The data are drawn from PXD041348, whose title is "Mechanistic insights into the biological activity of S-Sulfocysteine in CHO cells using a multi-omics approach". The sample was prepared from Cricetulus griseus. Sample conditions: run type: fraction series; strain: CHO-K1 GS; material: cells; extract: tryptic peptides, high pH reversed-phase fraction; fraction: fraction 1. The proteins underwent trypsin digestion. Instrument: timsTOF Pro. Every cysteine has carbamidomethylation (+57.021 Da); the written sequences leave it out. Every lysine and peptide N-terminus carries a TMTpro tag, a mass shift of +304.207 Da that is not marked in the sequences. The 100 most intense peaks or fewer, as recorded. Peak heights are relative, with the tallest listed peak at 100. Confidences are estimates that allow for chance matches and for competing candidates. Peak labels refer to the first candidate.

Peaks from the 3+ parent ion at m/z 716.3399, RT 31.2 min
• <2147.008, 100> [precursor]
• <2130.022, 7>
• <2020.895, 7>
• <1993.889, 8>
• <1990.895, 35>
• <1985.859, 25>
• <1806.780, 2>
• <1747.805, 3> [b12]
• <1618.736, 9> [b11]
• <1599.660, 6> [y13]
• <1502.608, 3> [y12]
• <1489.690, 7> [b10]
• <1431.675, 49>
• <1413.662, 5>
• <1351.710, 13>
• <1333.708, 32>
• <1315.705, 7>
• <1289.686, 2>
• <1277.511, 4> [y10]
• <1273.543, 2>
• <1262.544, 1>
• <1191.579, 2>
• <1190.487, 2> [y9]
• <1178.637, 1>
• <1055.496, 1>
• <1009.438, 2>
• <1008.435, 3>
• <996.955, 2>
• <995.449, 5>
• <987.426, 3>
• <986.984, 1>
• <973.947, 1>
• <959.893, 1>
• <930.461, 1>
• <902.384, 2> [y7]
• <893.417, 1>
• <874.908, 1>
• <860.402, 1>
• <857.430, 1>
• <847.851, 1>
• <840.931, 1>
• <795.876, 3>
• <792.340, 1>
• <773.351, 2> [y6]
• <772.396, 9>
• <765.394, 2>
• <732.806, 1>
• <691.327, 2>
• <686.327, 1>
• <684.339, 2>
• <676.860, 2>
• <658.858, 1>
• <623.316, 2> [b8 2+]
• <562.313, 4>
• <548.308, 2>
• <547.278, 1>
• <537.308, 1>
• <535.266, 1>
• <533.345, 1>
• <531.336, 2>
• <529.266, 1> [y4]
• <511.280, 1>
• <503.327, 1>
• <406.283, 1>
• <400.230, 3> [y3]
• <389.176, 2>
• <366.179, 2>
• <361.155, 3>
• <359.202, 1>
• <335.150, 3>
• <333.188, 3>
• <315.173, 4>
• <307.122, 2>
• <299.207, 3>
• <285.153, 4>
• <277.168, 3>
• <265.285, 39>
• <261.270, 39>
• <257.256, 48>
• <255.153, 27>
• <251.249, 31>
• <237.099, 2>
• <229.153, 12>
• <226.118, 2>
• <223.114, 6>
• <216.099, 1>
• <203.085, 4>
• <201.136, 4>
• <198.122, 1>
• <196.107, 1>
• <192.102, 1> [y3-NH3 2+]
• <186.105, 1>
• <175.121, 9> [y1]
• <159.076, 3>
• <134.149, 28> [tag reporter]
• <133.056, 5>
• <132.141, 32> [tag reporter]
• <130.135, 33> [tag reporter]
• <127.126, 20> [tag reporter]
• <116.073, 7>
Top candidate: SRPPQSCQEDEEPQR
ID confidence: very likely
Close rivals: n/a
Formula: C80[13C]7H140N26[15N]2O33S
Precursor error: -2.6 ppm
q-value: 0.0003
Order not shown by the fragments: S1-R2, P4-Q5, C7-Q8, P13-Q14